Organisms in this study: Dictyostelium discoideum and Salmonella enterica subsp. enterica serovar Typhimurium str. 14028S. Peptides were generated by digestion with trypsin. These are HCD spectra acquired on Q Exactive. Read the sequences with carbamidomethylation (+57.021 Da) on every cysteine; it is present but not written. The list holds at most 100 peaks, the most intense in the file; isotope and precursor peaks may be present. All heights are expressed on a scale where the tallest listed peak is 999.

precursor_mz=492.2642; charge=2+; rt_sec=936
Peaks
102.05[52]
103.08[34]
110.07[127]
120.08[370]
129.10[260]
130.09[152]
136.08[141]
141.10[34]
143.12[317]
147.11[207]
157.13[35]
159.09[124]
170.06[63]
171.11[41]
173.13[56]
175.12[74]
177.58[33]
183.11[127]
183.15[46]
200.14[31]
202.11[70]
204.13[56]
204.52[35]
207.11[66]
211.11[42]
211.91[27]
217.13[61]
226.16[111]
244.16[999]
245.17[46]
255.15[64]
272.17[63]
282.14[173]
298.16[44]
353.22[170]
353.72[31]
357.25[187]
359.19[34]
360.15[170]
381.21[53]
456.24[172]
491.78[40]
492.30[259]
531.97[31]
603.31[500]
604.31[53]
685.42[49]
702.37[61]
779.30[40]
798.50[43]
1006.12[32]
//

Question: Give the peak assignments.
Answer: 147.11 y1, 244.16 y2, 359.19 y3, 456.24 y4, 603.31 y5, 702.37 y6, 211.11 b2, 282.14 b3, 381.21 b4, 129.10 y1-18, 130.09 y1-17, 226.16 y2-18, 183.11 a2, 353.22 a4, 143.12 int(VA-28), 171.11 int(VA), 360.15 int(FPD), 120.08 imm F, 245.17 y2+i, 604.31 y5+i

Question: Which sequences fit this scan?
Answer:
#1 [-17.0265]-QVAVFPDPK [0.99]

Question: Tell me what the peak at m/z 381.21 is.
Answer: m/z 381.21 is b4: the first 4 residues (QVAV), charge 1+.